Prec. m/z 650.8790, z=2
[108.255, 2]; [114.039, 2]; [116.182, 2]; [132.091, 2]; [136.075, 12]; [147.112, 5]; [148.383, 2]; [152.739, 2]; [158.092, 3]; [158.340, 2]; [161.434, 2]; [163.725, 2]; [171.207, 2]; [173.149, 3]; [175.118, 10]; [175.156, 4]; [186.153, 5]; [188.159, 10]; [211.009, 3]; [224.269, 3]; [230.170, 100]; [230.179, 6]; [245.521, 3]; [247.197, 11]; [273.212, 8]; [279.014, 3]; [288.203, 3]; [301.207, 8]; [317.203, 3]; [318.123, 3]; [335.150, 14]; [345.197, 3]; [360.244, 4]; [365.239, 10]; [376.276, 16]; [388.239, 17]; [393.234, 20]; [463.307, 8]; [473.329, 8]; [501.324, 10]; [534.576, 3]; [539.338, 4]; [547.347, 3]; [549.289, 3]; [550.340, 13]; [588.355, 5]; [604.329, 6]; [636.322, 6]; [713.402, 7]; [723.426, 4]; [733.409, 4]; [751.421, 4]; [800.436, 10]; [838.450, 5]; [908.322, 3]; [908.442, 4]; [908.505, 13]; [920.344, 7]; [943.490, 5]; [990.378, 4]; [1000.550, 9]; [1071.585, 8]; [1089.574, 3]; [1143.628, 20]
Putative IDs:
- (tmt)-ASISYSSK(tmt) - high
Molecular formula: C52[13C]8H99N11[15N]2O18
Mass error: -0.4 ppm
Explained intensity: 52%
Bonds covered: 7 of 7
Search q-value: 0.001
Species: Mus musculus
Precursor neutral mass: 1299.743 Da
Identified fragments:
136.08 immonium Y
230.17 whole tag
273.21 a1
301.21 b1
360.24 a2
376.28 y1
388.24 b2
463.31 y2
473.33 a3
501.32 b3
550.34 y3
588.36 b4
713.40 y4
723.43 a5
733.41 b5-H2O
751.42 b5
800.44 y5
838.45 b6
1000.55 y7

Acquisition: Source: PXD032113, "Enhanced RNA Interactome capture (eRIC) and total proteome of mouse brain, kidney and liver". Species sampled: Mus musculus. Ex vivo enhanced RNA interactome capture (eRIC) was used to define the RNA-bound proteomes of mouse brain, kidney and liver, comparing UV-crosslinked organ cryosections with non-crosslinked controls and with the total proteome input. The sample: strain: C57BL/6J; genotype: wild type. Digestion: trypsin. The data come from Orbitrap Fusion Lumos.